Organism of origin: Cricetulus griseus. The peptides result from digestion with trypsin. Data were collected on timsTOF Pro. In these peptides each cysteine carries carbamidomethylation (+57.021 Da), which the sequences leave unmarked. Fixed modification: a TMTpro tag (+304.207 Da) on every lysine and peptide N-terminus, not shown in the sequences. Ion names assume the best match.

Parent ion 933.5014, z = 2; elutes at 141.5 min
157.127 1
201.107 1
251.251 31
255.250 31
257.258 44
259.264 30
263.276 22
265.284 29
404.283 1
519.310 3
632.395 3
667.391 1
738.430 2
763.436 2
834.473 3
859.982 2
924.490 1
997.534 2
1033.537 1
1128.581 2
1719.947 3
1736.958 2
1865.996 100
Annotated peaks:
- p, 1865.996
- b3, 632.395
- b2, 519.310
- b5, 834.473
- y4, 738.430
- b6, 997.534
- b10++, 859.982
- b7, 1128.581
- b4, 763.436
- y3, 667.391
- b1, 404.283
- p-H2O++, 924.490
Suggested sequence: VDLMAYMASKE
Certainty: 90%
PTMs: only the fixed ones
Share of listed intensity explained: 39%
Cleavages seen: 9 of 10
Specificity: one end was not made by the enzyme
Residues whose order the peaks leave open: S9-K10